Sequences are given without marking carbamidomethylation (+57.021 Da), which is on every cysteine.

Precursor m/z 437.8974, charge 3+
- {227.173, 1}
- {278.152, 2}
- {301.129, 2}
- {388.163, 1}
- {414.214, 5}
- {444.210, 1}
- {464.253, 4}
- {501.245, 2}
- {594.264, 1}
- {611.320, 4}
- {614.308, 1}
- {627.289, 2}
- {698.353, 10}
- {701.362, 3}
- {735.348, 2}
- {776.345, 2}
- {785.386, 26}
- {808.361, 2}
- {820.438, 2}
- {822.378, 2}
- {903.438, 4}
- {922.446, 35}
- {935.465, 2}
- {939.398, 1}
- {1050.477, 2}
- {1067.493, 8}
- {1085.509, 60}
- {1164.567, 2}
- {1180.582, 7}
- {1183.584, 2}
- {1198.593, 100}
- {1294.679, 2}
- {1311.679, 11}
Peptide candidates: {"ILYHSSFSVMK": 0.99}
PTMs: none; Elemental formula: C61H94N14O16S; Calculated mass: 1310.6693 Da; Precursor mass error: +0.8 ppm; Cleavages seen: 9 of 10; Protein match: Sulfotransferase 1 family member D1 (Sult1d1, Q3UZZ6); Position in protein: 223-233; Observed mass: 1310.670 Da; Residues whose order the peaks leave open: M10-K11
Identified fragments: y2+ = 278.152, y4+ = 464.253, y5+ = 611.320, y6+ = 698.353, y7+ = 785.386, y8+ = 922.446, y9+ = 1085.509, y10+ = 1198.593, b2+ = 227.173, b6+ = 701.362, b8+ = 935.465, y9-H2O+ = 1067.493, y10-H2O+ = 1180.582, precursor+ = 1311.679, int YH = 301.129, int YHS = 388.163, int LYH = 414.214, int LYHS = 501.245

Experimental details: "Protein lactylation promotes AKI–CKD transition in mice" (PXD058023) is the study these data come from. Sample from Mus musculus. The sample: material: kidney. Peptides were produced with trypsin as the protease. Analysis was carried out on timsTOF Pro. Peaks come from MaxQuant's processed lists, in which most multiply charged fragments are given as 1+.